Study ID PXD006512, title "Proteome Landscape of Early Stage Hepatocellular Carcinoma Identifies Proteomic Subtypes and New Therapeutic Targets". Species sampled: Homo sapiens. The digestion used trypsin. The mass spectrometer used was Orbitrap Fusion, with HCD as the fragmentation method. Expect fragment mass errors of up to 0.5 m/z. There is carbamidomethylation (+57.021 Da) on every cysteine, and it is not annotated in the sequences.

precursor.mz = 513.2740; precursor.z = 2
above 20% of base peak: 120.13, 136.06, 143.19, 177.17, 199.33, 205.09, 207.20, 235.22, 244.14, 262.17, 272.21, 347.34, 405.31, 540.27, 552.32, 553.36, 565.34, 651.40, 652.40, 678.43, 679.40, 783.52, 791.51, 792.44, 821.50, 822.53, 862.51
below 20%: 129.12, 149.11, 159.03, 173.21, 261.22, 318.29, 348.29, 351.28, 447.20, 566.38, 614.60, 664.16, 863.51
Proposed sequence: GFGIVFSNGK
How sure: 99%
Modified residues: none
Theoretical neutral mass: 1024.5342 Da
Intensity explained: 51%
Bonds covered: 6 of 9
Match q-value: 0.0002
Residues whose order the peaks leave open: G1-F2, N8-K10
Peak annotations: 120.13 F immonium; 129.12 y1-H2O; 177.17 a2; 205.09 b2; 244.14 b3-H2O; 262.17 b3; 318.29 y3; 347.34 a4; 405.31 y4; 552.32 y5; 651.40 y6; 652.40 y6 iso1; 821.50 y8; 862.51 b9-NH3; 863.51 b9-NH3 iso1